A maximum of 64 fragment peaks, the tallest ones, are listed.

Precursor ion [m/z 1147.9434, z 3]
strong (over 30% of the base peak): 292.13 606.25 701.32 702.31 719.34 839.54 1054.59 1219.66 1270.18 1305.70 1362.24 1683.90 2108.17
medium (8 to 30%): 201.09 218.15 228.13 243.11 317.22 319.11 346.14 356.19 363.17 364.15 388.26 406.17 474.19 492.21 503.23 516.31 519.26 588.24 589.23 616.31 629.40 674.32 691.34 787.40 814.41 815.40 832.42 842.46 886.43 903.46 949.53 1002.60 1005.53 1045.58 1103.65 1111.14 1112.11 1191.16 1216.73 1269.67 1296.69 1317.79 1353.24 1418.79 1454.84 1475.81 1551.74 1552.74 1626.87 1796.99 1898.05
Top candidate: EAYQNILATGC(+57.02)IPLTLGGDHTITYPILQAVAK
Confidence in the match: 0.99
Modified residues: carbamidomethylation on C11 | Molecular formula: C155H249N39O47S | Monoisotopic mass: 3440.8014 Da | Mass error: +2.0 ppm | Intensity explained: 91% | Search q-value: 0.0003 | Protein match: Guanidino acid hydrolase, mitochondrial (Agmat, Q0D2L3) | Location: 144-175 | Taxon: Rattus norvegicus | Precursor neutral mass: 3440.808 Da | Residues whose order the peaks leave open: E1-A2, P13-L14, G17-D19, P25-I26, A31-K32
Marked peaks: 201.09 b2; 218.15 y2; 228.13 int NI; 243.11 int QN; 292.13 int YQ; 317.22 y3; 319.11 int TGC(+57.02); 346.14 b3-H2O; 356.19 int QNI; 363.17 int AYQ; 364.15 b3; 388.26 y4; 406.17 int YQN; 492.21 b4; 516.31 y5; 519.26 int YQNI; 588.24 b5-H2O; 589.23 b5-NH3; 606.25 b5; 629.40 y6; 691.34 a6; 701.32 b6-H2O; 702.31 b6-NH3; 719.34 b6; 814.41 b7-H2O; 815.40 b7-NH3; 832.42 b7; 839.54 y8; 842.46 y16(2+); 886.43 b8-NH3; 903.46 b8; 949.53 y18(2+); 1002.60 y9; 1045.58 y20-H2O(2+); 1054.59 y20(2+); 1103.65 y10; 1111.14 y21(2+); 1191.16 y22(2+); 1216.73 y11; 1219.66 y23(2+); 1270.18 y24(2+); 1296.69 y25-H2O(2+); 1305.70 y25(2+); 1317.79 y12; 1353.24 y26-H2O(2+); 1362.24 y26(2+); 1418.79 y27(2+); 1454.84 y13; 1475.81 y28(2+); 1683.90 y16; 1796.99 y17; 1898.05 y18; 2108.17 y20

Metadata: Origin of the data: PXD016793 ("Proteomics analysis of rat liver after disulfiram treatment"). Sample organism: Rattus norvegicus. Conditions of this sample: strain: Sprague-Dawley; material: liver; treatment: none (standard diet alone); dose: 0 mg/kg body weight; medium: standard diet; time: 12 weeks. The protein sample was treated with trypsin for digestion. The instrument was Q Exactive, and the fragmentation method was HCD.